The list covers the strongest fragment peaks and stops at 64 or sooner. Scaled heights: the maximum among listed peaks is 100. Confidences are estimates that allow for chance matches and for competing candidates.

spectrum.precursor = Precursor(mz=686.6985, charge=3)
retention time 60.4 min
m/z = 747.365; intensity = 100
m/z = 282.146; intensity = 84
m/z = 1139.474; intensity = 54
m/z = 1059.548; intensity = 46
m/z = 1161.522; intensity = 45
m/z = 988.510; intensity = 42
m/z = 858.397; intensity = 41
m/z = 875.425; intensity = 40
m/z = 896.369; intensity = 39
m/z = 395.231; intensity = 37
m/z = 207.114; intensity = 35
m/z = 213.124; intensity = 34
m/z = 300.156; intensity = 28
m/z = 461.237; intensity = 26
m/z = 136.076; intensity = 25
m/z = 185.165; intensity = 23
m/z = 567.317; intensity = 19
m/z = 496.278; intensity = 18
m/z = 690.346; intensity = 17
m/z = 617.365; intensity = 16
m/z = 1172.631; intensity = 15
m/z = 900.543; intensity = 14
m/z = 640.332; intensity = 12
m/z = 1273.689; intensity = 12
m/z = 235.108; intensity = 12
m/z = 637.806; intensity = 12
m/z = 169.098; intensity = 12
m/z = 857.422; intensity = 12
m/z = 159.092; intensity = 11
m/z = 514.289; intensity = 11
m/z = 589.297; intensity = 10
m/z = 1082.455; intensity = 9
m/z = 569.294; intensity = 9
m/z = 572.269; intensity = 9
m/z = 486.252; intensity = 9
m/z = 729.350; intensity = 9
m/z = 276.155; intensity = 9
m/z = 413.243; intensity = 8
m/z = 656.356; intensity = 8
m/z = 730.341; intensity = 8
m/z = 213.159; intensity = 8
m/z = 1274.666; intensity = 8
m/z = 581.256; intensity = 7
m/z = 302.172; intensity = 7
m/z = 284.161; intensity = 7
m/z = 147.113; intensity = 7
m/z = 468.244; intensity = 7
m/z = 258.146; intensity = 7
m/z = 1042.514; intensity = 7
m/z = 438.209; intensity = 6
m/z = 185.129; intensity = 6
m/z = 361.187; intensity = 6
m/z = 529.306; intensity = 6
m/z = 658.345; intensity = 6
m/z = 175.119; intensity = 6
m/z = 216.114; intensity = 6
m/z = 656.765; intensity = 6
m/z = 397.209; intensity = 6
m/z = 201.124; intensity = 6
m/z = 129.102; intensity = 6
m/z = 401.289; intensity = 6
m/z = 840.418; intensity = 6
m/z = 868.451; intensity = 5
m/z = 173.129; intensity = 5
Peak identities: 147.113 y(1) | 276.155 y(2) | 461.237 y(4) | 589.297 y(5) | 690.346 y(6) | 747.365 y(7) | 875.425 y(8) | 988.510 y(9) | 1059.548 y(10) | 1172.631 y(11) | 1273.689 y(12) | 213.124 b(2) | 300.156 b(3) | 413.243 b(4) | 514.289 b(5) | 129.102 y(1)-H2O | 258.146 y(2)-H2O | 572.269 y(5)-NH3 | 729.350 y(7)-H2O | 730.341 y(7)-NH3 | 857.422 y(8)-H2O | 858.397 y(8)-NH3 | 1042.514 y(10)-NH3 | 282.146 b(3)-H2O | 395.231 b(4)-H2O | 496.278 b(5)-H2O | 567.317 b(6)-H2O | 868.451 b(9)-H2O | 185.129 a(2) | 173.129 internal SL-CO | 201.124 internal SL | 284.161 internal SLT-H2O | 302.172 internal SLT
Best match: (ac)-AVSLTAAETLALQGTQGQEK
How sure: confident
Mods: acetylation on the N-terminus
Calculated mass: 2057.0641 Da
Source protein: Zinc finger protein 232 (ZNF232, Q9UNY5)
Measured neutral mass: 2057.074 Da

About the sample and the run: This one is from Homo sapiens. MS2 fragmentation method: HCD.